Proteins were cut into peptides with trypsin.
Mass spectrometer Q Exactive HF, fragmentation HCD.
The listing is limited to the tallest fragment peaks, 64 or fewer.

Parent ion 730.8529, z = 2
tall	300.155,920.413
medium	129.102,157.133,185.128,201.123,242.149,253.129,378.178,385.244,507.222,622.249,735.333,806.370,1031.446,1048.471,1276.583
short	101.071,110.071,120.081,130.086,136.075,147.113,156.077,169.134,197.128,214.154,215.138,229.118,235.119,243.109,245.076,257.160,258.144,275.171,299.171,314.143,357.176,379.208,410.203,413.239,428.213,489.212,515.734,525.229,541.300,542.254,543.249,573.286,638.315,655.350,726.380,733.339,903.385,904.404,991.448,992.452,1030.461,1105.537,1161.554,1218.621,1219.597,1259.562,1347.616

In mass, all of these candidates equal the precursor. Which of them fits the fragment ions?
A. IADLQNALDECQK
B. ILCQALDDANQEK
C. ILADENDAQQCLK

Answer: A
Count the b and y ions that match: 17 for A, 2 for B and 4 for C.

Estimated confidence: 0.99
Assignments: 147.11 = y1; 275.17 = y2; 378.18 = y3; 507.22 = y4; 622.25 = y5; 735.33 = y6; 806.37 = y7; 920.41 = y8; 1048.47 = y9; 1161.55 = y10; 1276.58 = y11; 1347.62 = y12; 185.13 = b2; 300.16 = b3; 413.24 = b4; 541.30 = b5; 726.38 = b7; 129.10 = y1-H2O; 130.09 = y1-NH3; 257.16 = y2-H2O; 258.14 = y2-NH3; 489.21 = y4-H2O; 903.39 = y8-NH3; 1030.46 = y9-H2O; 1031.45 = y9-NH3; 515.73 = y9-H2O 2+; 1259.56 = y11-NH3; 638.32 = b6-NH3; 157.13 = a2; 385.24 = a4; 201.12 = internal-DL-CO; 214.15 = internal-LQ-CO; 229.12 = internal-DL; 242.15 = internal-LQ; 243.11 = internal-QN; 245.08 = internal-DE; 299.17 = internal-NAL; 314.14 = internal-QNA; 357.18 = internal-DLQ; 428.21 = internal-ADLQ; 101.07 = Imm-Q